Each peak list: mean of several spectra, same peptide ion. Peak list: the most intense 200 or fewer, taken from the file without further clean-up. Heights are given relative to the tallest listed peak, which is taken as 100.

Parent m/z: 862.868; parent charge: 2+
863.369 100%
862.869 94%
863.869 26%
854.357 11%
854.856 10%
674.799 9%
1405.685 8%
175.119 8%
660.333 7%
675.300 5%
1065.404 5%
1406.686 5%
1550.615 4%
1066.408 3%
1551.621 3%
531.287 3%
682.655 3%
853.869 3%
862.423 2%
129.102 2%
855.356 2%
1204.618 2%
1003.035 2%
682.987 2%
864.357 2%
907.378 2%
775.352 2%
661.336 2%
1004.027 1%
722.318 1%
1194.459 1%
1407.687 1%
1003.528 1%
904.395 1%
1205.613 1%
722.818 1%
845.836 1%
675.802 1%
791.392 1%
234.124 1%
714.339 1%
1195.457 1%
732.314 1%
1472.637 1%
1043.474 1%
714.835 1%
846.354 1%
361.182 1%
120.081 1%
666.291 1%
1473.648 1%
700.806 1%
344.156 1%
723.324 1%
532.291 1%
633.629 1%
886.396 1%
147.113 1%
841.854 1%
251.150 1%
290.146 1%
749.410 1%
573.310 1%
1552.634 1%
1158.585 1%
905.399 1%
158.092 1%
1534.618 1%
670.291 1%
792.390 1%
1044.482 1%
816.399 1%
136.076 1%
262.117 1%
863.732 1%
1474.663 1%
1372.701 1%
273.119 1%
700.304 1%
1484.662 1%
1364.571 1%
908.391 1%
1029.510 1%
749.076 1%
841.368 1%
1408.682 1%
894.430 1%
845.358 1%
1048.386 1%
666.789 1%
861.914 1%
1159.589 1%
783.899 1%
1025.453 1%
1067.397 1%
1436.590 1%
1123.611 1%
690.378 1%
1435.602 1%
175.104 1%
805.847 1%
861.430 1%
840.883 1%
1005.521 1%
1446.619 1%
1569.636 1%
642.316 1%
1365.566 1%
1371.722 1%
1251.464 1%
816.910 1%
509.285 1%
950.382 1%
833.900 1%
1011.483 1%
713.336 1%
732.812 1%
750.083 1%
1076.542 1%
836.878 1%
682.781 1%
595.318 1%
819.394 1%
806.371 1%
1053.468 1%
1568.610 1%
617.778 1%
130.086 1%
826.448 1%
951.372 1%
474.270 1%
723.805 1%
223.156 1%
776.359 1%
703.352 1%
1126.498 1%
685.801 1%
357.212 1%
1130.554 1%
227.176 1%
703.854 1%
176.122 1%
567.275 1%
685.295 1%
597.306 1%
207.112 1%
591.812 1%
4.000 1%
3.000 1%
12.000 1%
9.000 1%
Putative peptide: NFDNMR(carb)EDEGLADR - confident
Elemental formula: C68H105N23O28S
Monoisotopic mass: 1723.7220 Da
Intensity explained: 80%
Backbone bonds with an ion: 12 of 13
Protein's organism: Escherichia coli
Fragment assignments: 120.081 -> imm(F); 158.092 -> y1-NH3; 175.119 -> y1; 176.122 -> y1 M+1; 234.124 -> a2; 262.117 -> b2; 273.119 -> y2-NH3; 290.146 -> y2; 344.156 -> y3-NH3; 361.182 -> y3; 474.270 -> y4; 531.287 -> y5; 532.291 -> y5 M+1; 617.778 -> y10^2; 642.316 -> y6-H2O; 660.333 -> y6; 661.336 -> y6 M+1; 666.291 -> y11-NH3^2; 666.789 -> y11-NH3^2 M+1; 674.799 -> y11^2; 675.300 -> y11^2 M+1; 675.802 -> y11^2 M+2; 682.781 -> b11^2; 723.805 -> y12-NH3^2; 732.314 -> y12^2; 732.812 -> y12^2 M+1; 775.352 -> y7; 776.359 -> y7 M+1; 805.847 -> y13^2; 853.869 -> precursor-H2O^2; 854.357 -> precursor-NH3^2; 854.856 -> precursor-NH3^2 M+1; 855.356 -> precursor-NH3^2 M+2; 862.869 -> precursor^2; 863.369 -> precursor^2 M+1; 863.869 -> precursor^2 M+2; 864.357 -> precursor^2 M+3; 886.396 -> y8-H2O; 904.395 -> y8; 905.399 -> y8 M+1; 950.382 -> b7; 951.372 -> b7 M+1; 1048.386 -> b8-NH3; 1065.404 -> b8; 1066.408 -> b8 M+1; 1067.397 -> b8 M+2; 1194.459 -> b9; 1195.457 -> b9 M+1; 1251.464 -> b10; 1364.571 -> b11; 1365.566 -> b11 M+1; 1435.602 -> b12; 1436.590 -> b12 M+1; 1550.615 -> b13; 1551.621 -> b13 M+1; 1552.634 -> b13 M+2

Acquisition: Species of origin: Escherichia coli. The spectra were recorded with HCD fragmentation.